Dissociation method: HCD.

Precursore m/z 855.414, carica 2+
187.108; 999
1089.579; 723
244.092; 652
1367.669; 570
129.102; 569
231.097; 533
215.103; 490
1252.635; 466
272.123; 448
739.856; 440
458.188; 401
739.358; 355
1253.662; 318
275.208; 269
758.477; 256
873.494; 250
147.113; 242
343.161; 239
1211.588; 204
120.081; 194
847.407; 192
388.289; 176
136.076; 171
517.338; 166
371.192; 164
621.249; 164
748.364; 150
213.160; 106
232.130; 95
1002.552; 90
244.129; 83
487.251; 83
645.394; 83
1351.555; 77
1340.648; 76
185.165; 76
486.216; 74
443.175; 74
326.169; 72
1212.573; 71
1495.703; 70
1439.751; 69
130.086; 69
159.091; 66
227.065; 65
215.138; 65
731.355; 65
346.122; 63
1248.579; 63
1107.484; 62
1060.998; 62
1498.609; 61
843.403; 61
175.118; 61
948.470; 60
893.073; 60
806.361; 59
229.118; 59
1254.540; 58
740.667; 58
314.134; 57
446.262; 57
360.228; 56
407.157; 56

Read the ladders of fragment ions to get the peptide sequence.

Precursor record: m/z 855.414 | charge 2+ | neutral mass 1708.813 Da.

y ions read from the C-terminal end; the starting point is water plus a proton (19.018):
y1 147.113: +128.095 = K
y2 275.208: +128.095 = K
y3 388.289: +113.081 = L/I
y4 517.338: +129.049 = E
y5 645.394: +128.056 = Q
y6 758.477: +113.083 = L/I
y7 873.494: +115.017 = D
y8 1002.552: +129.058 = E
y9 1089.579: +87.027 = S
y10 1252.635: +163.056 = Y
y11 1367.669: +115.034 = D
Gap from the last y ion to MH+: 342.15 = a gap of unknown composition

The b series is read from the N-terminus and starts from a proton (1.007):
b2 215.103: +214.096 = a gap that fits D + V (order open)
b3 343.161: +128.058 = Q
b4 458.188: +115.027 = D
b5 621.249: +163.061 = Y

Combined: [gap 214.096]QDYSEDLQELKK. These steps give only the mass of each gap. Each L may be isoleucine.

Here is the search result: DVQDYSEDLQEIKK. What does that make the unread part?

- DV: calculated 214.095, observed 214.096
Its calculated mass is 1708.816 Da, and the precursor gives 1708.813.

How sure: firm, 99%
Explained peaks: 129.102 -> y1-H2O+ | 130.086 -> y1-NH3+ | 136.076 -> imm. Y | 147.113 -> y1+ | 187.108 -> a2+ | 215.103 -> b2+ | 229.118 -> int. DL | 244.092 -> int. QD | 275.208 -> y2+ | 343.161 -> b3+ | 371.192 -> int. LQE | 388.289 -> y3+ | 407.157 -> int. QDY | 458.188 -> b4+ | 486.216 -> int. EDLQ | 517.338 -> y4+ | 621.249 -> b5+ | 645.394 -> y5+ | 739.358 -> y12-H2O++ | 739.856 -> y12-NH3++ | 748.364 -> y12++ | 758.477 -> y6+ | 873.494 -> y7+ | 1002.552 -> y8+ | 1089.579 -> y9+ | 1252.635 -> y10+ | 1367.669 -> y11+